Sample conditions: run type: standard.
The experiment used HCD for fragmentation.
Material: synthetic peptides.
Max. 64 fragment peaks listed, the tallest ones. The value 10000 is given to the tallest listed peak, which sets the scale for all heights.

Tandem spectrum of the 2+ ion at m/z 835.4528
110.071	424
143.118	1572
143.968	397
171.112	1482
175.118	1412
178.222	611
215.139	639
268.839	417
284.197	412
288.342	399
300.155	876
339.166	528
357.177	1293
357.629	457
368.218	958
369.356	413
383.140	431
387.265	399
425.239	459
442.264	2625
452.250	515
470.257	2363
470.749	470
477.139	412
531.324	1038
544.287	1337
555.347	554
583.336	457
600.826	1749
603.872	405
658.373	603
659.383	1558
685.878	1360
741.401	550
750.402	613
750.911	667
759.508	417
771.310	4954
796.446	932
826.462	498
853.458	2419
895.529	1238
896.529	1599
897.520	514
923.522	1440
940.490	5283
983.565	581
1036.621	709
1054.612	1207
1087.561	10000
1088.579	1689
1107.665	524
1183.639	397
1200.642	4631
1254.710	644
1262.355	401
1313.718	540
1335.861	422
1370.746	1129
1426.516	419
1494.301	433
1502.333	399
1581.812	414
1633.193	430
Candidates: {"GLEGLIFSGHQSGVIR": "near certain, 99%"}
Bonds covered: 12 of 15
Neutral mass: 1668.891 Da
Order not shown by the fragments: G1-L2, S12-G13, V14-I15
Annotation: y10 = 1087.561, y9 = 940.490, y11 = 1200.642, a5 = 442.264, y8 = 853.458, b5 = 470.257, y11²⁺ = 600.826, a2 = 143.118, y6 = 659.383, b2 = 171.112, y1 = 175.118, y13²⁺ = 685.878, y10²⁺ = 544.287, b4 = 357.177, y13 = 1370.746, y5 = 531.324, y7 = 796.446, b3 = 300.155, y14²⁺ iso1 = 750.911, y14²⁺ = 750.402, a6 = 555.347, y14-H2O²⁺ = 741.401, y12 = 1313.718, b4-H2O = 339.166, b5-H2O = 452.250, precursor-H2O²⁺ = 826.462, y9²⁺ = 470.749, b6 = 583.336, H immonium = 110.071, internal-GLI = 284.197, y3 = 387.265, y11-NH3 = 1183.639